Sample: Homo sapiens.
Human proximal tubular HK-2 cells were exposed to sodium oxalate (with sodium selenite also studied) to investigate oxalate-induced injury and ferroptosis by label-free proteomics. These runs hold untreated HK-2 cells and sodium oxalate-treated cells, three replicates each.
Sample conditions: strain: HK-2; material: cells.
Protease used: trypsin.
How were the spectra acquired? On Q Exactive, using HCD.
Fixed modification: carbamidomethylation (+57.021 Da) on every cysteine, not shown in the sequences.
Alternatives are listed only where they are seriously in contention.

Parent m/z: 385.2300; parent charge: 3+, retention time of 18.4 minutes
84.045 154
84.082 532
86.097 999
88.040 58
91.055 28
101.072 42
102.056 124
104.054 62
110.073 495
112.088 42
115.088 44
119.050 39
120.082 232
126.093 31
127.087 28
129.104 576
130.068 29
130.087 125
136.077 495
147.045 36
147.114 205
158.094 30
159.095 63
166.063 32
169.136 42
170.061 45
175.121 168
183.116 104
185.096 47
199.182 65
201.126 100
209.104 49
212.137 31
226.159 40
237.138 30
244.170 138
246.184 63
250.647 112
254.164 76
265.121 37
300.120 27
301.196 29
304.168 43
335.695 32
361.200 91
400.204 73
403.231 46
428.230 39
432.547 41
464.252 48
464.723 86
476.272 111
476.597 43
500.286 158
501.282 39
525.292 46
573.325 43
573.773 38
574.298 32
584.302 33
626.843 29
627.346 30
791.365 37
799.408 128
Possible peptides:
  IIKPSDPVER, 0.75
  something else, 0.25
Observed mass: 1152.668 Da
Peak identities: 84.045 imm. E-H2O | 84.082 imm. K-NH3 | 86.097 imm. L/I | 88.040 imm. D | 102.056 imm. E | 112.088 imm. R-NH3 | 158.094 y1-NH3 | 169.136 b3-H2O²⁺ | 175.121 y1 | 199.182 a2 | 250.647 y4²⁺ | 300.120 int(PSD) | 400.204 y7²⁺ | 403.231 y3 | 464.252 y8²⁺ | 500.286 y4 | 799.408 y7